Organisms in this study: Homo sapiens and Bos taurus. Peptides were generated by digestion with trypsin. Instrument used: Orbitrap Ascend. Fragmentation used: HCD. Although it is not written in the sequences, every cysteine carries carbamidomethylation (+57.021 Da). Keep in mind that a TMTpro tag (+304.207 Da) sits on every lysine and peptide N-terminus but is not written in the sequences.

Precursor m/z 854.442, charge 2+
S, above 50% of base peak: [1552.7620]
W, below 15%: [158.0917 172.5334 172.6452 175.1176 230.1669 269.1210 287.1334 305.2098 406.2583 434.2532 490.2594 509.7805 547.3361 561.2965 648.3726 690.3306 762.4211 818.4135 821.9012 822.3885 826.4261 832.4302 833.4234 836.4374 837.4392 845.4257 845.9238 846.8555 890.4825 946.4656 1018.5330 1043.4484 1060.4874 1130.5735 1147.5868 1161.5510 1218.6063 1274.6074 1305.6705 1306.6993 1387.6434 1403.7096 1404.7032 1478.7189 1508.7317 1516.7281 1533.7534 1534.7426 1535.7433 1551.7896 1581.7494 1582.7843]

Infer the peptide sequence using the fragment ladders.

Precursor at m/z 854.442 and 2+, hence neutral mass 1706.869 Da.

Start at 19.018 (water plus a proton) and follow the y series from the C-terminus:
y1 175.1176: +156.0998 = R
y 490.2594: +315.1418 = a gap consistent with E + W
y 561.2965: +71.0371 = A
y 690.3306: +129.0341 = E
y 946.4656: +256.1350 = a gap consistent with Q + Q
y 1161.5510: +215.0854 = a gap consistent with N + T, or Q + S
MH+ exceeds the last y ion by 546.33, corresponding to a gap consistent with E + L/I, or N + Q, after taking off the terminal +304.21

From a start of one proton (1.007), the b ions read from the N-terminal end:
b1 434.2532: +433.2459 = E with the terminal +304.21
b2 547.3361: +113.0829 = L/I
b3 648.3726: +101.0365 = T
b4 762.4211: +114.0485 = N
b5 890.4825: +128.0614 = Q
b6 1018.5330: +128.0505 = Q
b7 1147.5868: +129.0538 = E
b8 1218.6063: +71.0195 = A
b 1404.7032: +186.0969 = a gap consistent with W, or S + V
b 1533.7534: +129.0502 = E
What remains between the final b ion and the whole peptide (MH+, less water)? 156.11 = R

Result: ELTNQQEA<gap 186.0969>ER, incomplete where a mass is shown. I and L are not distinguished.

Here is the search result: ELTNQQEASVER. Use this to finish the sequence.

- SV: calculated 186.100, observed 186.0969
The whole peptide comes to 1706.876 Da, against 1706.869 measured.

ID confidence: very high
What each peak is: 845.92 [precursor-NH3 2+], 175.12 [y(1)], 434.25 [b(1)], 1274.61 [y(11)], 845.43 [precursor-H2O 2+], 561.30 [y(5)], 1161.55 [y(10)], 547.34 [b(2)], 648.37 [b(3)], 1147.59 [b(7)], 1533.75 [b(11)], 1060.49 [y(9)], 762.42 [b(4)], 890.48 [b(5)], 818.41 [y(7)], 406.26 [a(1)], 1218.61 [b(8)], 1018.53 [b(6)], 690.33 [y(6)], 287.13 [y(2)-NH3], 305.21 [tag ion], 490.26 [y(4)], 1043.45 [y(9)-NH3], 1404.70 [b(10)], 946.47 [y(8)], 158.09 [y(1)-NH3], 1130.57 [b(7)-NH3], 1516.73 [b(11)-NH3], 1305.67 [b(9)]